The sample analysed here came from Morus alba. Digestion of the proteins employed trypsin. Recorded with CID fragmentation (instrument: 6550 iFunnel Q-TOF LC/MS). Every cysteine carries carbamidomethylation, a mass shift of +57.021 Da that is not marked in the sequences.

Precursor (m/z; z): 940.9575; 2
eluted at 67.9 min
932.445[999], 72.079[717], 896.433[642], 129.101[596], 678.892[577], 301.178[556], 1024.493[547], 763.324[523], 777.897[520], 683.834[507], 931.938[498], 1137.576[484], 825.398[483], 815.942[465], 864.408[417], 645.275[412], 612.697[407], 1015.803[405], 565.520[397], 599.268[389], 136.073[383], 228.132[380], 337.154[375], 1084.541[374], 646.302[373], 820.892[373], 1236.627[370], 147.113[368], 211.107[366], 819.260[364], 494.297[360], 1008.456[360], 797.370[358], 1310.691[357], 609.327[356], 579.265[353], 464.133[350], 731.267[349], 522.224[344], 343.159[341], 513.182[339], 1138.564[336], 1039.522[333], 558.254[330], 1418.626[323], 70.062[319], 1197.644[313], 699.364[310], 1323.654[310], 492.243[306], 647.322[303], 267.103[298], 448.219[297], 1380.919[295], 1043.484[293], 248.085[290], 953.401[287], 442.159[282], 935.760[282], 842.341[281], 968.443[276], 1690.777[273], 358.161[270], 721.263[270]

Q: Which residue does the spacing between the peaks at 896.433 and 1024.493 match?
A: The interval measures 128.060 and matches glutamine (Q), residue mass 128.059.

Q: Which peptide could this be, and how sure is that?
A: AGVDNTSVLQATDDFISK, 90%

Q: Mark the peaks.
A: 72.079 V immonium | 129.101 y1-H2O | 147.113 y1 | 228.132 b3 | 343.159 b4 | 494.297 y4 | 558.254 b6 | 609.327 y5 | 645.275 b7 | 825.398 y7 | 896.433 y8 | 932.445 precursor-NH3 2+ | 1024.493 y9 | 1039.522 b11-NH3 | 1137.576 y10 | 1236.627 y11 | 1323.654 y12

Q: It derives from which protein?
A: Chaperone protein (L484_013650, W9QX74, Morus notabilis), residues 149 to 166.

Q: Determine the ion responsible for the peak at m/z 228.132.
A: Ion: b3. m/z: 228.132. Corresponds to the first 3 residues (AGV), charge 1+.

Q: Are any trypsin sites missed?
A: The peptide contains none.